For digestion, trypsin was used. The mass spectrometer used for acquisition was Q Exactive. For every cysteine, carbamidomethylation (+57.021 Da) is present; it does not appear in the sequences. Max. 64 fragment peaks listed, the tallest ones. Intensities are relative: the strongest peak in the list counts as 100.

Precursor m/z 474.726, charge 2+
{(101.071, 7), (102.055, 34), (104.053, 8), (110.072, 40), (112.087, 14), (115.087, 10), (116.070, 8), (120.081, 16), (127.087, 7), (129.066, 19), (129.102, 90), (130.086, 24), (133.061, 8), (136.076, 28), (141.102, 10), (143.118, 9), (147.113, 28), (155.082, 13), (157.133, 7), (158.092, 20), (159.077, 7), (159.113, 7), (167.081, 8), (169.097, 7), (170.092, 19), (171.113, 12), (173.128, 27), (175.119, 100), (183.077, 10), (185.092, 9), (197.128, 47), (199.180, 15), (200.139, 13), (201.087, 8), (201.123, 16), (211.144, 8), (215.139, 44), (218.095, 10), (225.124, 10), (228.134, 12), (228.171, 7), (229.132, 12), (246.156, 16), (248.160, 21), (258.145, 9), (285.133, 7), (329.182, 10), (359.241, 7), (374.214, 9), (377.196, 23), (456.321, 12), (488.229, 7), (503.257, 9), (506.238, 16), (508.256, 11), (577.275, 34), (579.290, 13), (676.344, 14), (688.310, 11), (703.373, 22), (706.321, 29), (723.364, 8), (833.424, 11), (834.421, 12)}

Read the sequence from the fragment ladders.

A precursor at m/z 474.726 with charge 2+ means a neutral mass of 947.437 Da.

y series, C-terminal residue first, counted from water plus a proton (19.018):
y1 175.119: +156.101 = R
y2 246.156: +71.037 = A
y3 377.196: +131.040 = M
y4 506.238: +129.042 = E
y5 577.275: +71.037 = A
y6 706.321: +129.046 = E
Step from the final y ion to the whole peptide (MH+): 242.12 = a gap that could be E + L/I, or K + N

What the steps support is {242.12}EAEMAR; they leave the rest open.

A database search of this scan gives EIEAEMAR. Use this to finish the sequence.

EI accounts for the 242.12 gap (calc. 242.127).
The whole peptide comes to 947.438 Da, against 947.437 measured.

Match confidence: very high, 99%
Peak identities:
  102.055 a1
  104.053 immonium M
  112.087 immonium R-17
  158.092 y1-17
  175.119 y1
  215.139 a2
  225.124 b2-18
  229.132 y2-17
  246.156 y2
  377.196 y3
  488.229 y4-18
  506.238 y4
  577.275 y5
  688.310 y6-18
  706.321 y6